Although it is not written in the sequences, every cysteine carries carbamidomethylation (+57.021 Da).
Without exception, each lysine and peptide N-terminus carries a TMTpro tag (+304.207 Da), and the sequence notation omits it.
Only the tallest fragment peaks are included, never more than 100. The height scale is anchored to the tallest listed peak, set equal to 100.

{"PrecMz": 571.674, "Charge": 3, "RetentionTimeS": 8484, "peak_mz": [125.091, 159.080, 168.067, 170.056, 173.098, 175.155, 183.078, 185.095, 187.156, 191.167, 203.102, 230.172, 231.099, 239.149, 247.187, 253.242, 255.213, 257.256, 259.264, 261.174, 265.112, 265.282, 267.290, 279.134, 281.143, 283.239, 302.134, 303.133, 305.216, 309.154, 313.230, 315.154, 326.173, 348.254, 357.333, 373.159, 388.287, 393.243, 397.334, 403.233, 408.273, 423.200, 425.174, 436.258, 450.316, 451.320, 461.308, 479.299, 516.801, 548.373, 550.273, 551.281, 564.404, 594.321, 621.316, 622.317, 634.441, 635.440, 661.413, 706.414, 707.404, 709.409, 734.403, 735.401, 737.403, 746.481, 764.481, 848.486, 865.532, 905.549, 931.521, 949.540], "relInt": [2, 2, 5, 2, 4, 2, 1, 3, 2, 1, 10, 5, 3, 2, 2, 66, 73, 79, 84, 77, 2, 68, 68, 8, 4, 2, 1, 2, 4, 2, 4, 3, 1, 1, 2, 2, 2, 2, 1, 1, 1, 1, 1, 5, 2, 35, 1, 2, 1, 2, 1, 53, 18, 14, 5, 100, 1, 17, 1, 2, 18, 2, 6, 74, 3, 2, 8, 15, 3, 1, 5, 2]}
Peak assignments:
622.317 b3
735.401 b4
551.281 b2
451.320 y1
564.404 y2
707.404 a4
635.440 y3
848.486 b5
594.321 a3
764.481 y4
436.258 b1
931.521 b6-H2O
305.216 whole tag
865.532 y5
949.540 b6
302.134 int TEA
What it could be:
1. MDAILTEAIK	secure
Mods: only the fixed ones; Molecular formula: C64[13C]14H135N13[15N]4O22S; Matched intensity: 37%; Bond coverage: 9 of 9; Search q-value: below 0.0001; From protein: Heterochromatin protein 1-binding protein 3 (Hp1bp3, G3I486); Species: Cricetulus griseus; Order not shown by the fragments: none

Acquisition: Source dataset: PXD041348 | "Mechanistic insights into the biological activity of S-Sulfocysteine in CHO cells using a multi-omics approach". Taxonomy: Cricetulus griseus. The protease used was trypsin. Measurements were performed with timsTOF Pro as the instrument.